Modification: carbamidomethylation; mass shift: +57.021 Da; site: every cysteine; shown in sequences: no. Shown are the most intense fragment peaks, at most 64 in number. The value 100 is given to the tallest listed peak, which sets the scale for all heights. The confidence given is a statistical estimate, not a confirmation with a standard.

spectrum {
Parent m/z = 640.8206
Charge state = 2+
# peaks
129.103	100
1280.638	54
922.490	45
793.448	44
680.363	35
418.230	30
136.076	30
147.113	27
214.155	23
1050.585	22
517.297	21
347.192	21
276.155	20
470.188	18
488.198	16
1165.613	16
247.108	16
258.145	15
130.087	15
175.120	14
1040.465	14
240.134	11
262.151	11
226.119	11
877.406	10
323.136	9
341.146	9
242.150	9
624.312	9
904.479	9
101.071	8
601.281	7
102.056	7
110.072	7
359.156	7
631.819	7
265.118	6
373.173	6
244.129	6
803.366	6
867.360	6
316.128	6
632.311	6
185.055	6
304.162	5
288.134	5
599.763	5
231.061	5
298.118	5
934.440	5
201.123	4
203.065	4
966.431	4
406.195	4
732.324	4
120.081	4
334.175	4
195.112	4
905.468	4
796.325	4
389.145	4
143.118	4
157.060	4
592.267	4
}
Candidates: {"DDKELYVAAEK": "secure"}
Mods: none; Monoisotopic mass: 1279.6296 Da; Mass error: -2.3 ppm; Bonds covered: 10 of 10; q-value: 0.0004; Protein: Dipeptidyl-peptidase V (BJF96_g4784, A0AA44WI69); Protein positions: 371-381; Observed mass: 1279.627 Da; Residues whose order the peaks leave open: none
Annotation: y1 (147.11), y2 (276.16), y3 (347.19), y4 (418.23), y5 (517.30), y6 (680.36), y7 (793.45), y8 (922.49), y9 (1050.59), y10 (1165.61), b2 (231.06), b3 (359.16), b4 (488.20), b5 (601.28), b8 (934.44), y1-H2O (129.10), y1-NH3 (130.09), y2-H2O (258.15), y8-H2O (904.48), y8-NH3 (905.47), b3-H2O (341.15), b4-H2O (470.19), a2 (203.07), p-H2O^2 (631.82), p-NH3^2 (632.31), p (1280.64), VAA internal (242.15), DK internal (244.13), YVA internal (334.18), DKE internal (373.17), ELY internal (406.20), imm. E (102.06), imm. Y (136.08)

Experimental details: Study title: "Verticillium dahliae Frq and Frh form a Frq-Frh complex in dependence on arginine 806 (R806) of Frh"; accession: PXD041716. Organism of origin: Verticillium dahliae JR2. Sample conditions: strain: JR2; material: mycelium; medium: simulated xylem medium; time: 2 days; extract: GFP pull-down eluate. The peptides result from digestion with trypsin. Instrument for these spectra: Q Exactive HF. These are deconvoluted peaks, so an ion of higher charge, the precursor included, can appear at its 1+ m/z.